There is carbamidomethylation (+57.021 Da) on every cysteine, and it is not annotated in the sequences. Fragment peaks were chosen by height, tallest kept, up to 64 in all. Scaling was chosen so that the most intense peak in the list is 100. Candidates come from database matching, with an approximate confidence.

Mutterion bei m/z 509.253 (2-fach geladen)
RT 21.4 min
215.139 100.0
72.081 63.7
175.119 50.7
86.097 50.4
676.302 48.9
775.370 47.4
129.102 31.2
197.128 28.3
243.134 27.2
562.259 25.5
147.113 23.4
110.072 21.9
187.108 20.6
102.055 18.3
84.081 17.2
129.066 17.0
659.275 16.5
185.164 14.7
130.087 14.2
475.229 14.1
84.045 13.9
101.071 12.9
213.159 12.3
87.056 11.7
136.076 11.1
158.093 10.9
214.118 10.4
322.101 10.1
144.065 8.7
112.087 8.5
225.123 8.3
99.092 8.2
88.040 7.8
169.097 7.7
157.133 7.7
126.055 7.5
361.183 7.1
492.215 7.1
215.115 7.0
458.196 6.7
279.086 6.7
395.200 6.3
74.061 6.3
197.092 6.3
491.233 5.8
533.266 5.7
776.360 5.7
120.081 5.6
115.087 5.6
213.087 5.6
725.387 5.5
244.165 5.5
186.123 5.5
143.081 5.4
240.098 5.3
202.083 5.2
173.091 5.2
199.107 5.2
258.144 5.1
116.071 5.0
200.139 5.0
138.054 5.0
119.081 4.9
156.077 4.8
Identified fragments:
* 175.12 = y1
* 361.18 = y3
* 475.23 = y4
* 562.26 = y5
* 676.30 = y6
* 775.37 = y7
* 243.13 = b2
* 158.09 = y1-NH3
* 458.20 = y4-NH3
* 659.28 = y6-NH3
* 225.12 = b2-H2O
* 102.06 = a1
* 215.14 = a2
* 185.16 = int IV-CO
* 186.12 = int VN-CO
* 202.08 = int NS
* 213.16 = int IV
* 214.12 = int VN
* 72.08 = immonium V
* 84.05 = immonium E-H2O
* 86.10 = immonium L/I
* 87.06 = immonium N
* 88.04 = immonium D
* 112.09 = immonium R-NH3
Proposed peptides:
  EIVNSNADR [confident]
Mods: none; Share of listed intensity explained: 60%; Taxon: Caenorhabditis elegans

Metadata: Species in the dataset: Caenorhabditis elegans and Homo sapiens. Digestion protease: trypsin. Peptides were fragmented with HCD and the spectra were recorded on Q Exactive HF.